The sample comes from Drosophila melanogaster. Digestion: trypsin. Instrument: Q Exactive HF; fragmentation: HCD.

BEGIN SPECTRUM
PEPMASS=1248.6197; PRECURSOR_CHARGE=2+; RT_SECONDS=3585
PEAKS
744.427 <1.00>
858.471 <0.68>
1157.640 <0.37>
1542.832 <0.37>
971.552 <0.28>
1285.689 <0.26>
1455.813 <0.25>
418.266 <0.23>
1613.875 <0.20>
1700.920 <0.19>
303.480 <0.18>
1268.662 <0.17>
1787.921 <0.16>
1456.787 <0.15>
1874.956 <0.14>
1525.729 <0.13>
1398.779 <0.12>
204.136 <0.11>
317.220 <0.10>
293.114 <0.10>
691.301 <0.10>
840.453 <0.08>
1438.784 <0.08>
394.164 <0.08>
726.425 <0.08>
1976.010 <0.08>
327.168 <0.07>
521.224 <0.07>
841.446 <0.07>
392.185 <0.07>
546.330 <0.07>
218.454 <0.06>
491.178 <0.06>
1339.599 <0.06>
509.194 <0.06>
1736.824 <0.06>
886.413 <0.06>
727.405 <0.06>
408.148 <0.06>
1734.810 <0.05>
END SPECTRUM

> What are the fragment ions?
204.136 -> y2; 317.220 -> y3; 418.266 -> y4; 546.330 -> y5; 744.427 -> y7; 858.471 -> y8; 971.552 -> y9; 1157.640 -> y10; 1285.689 -> y11; 1398.779 -> y12; 1455.813 -> y13; 1542.832 -> y14; 1613.875 -> y15; 1700.920 -> y16; 1787.921 -> y17; 1874.956 -> y18; 1976.010 -> y19; 392.185 -> b3; 521.224 -> b4; 1339.599 -> b13; 726.425 -> y7-18; 727.405 -> y7-17; 840.453 -> y8-18; 841.446 -> y8-17; 1268.662 -> y11-17; 1438.784 -> y13-17; 691.301 -> b6-18; 1734.810 -> b16-18; 293.114 -> int YE; 327.168 -> int PTQ; 394.164 -> int YET

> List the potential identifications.
IDYETSSSASGLQWLNPTQTLGK
Match confidence: 99%

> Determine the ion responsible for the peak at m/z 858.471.
Ion y8 is the peak at m/z 858.471: the last 8 residues (NPTQTLGK), charge 1+.